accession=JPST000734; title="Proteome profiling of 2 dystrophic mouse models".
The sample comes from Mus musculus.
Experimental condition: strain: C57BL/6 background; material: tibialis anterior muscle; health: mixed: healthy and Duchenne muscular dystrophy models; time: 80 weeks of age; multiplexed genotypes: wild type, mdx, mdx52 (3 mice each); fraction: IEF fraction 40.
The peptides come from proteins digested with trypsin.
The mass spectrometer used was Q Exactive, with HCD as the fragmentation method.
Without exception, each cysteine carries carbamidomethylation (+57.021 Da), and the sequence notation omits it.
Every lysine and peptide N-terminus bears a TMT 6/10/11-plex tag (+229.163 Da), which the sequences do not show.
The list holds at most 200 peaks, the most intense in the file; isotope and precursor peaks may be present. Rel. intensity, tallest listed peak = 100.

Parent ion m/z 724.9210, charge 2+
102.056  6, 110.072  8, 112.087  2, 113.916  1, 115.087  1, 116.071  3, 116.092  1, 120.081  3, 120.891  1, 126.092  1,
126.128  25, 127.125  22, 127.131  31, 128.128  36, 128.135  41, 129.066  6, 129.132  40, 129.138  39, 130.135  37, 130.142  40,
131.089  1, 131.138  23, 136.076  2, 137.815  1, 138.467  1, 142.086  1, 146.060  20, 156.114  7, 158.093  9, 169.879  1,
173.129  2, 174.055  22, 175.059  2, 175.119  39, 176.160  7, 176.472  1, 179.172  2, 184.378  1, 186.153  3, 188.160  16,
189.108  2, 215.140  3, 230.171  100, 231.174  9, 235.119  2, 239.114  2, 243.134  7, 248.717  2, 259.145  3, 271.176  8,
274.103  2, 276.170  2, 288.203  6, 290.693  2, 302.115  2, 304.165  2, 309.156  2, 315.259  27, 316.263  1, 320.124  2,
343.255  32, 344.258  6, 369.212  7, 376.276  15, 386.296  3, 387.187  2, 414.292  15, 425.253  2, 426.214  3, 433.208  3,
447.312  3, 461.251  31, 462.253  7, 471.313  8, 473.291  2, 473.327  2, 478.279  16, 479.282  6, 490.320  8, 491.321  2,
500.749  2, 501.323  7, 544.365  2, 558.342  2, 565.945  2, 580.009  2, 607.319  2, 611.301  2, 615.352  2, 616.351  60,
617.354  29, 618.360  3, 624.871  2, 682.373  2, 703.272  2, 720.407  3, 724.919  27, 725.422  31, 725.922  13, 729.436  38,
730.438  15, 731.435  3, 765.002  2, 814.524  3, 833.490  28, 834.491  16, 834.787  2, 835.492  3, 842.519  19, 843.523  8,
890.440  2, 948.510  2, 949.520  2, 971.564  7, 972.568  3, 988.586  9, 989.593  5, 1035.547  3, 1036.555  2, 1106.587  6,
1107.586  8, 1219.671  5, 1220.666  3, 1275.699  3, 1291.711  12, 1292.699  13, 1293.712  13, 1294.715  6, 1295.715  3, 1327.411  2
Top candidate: LASDLLEW[Trp->Kynurenin]IR
Certainty: 90%
PTMs: oxidation to kynurenine on W8
Chemical formula: C63[13C]4H110N15[15N]O19
Intensity explained: 78%
Cleavages seen: 9 of 9
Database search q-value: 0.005
Labelled peaks:
102.056,imm E
112.087,imm R-NH3
126.128,reporter ion
127.125,reporter ion
127.131,reporter ion
128.128,reporter ion
128.135,reporter ion
129.132,reporter ion
129.138,reporter ion
130.135,reporter ion
130.142,reporter ion
131.138,reporter ion
158.093,y1-NH3
175.119,y1
215.140,internal LE-CO
230.171,whole tag
231.174,whole tag iso1
243.134,internal LE
271.176,y2-NH3
274.103,internal ASD
276.170,internal W[Trp->Kynurenin]I-CO
288.203,y2
302.115,internal EW[Trp->Kynurenin]-H2O
304.165,internal W[Trp->Kynurenin]I
315.259,a1
316.263,a1 iso1
320.124,internal EW[Trp->Kynurenin]
343.255,b1
344.258,b1 iso1
386.296,a2
387.187,internal ASDL
414.292,b2
433.208,internal LEW[Trp->Kynurenin]
461.251,y3-NH3
462.253,y3-NH3 iso1
473.327,a3
478.279,y3
479.282,y3 iso1
501.323,b3
607.319,y4
616.351,b4
617.354,b4 iso1
618.360,b4 iso2
720.407,y5
724.919,precursor++
725.422,precursor++ iso1
725.922,precursor++ iso2
729.436,b5
730.438,b5 iso1
731.435,b5 iso2
814.524,a6
833.490,y6
834.491,y6 iso1
835.492,y6 iso2
842.519,b6
843.523,b6 iso1
948.510,y7
971.564,b7
972.568,b7 iso1
1035.547,y8
1036.555,y8 iso1
1106.587,y9
1107.586,y9 iso1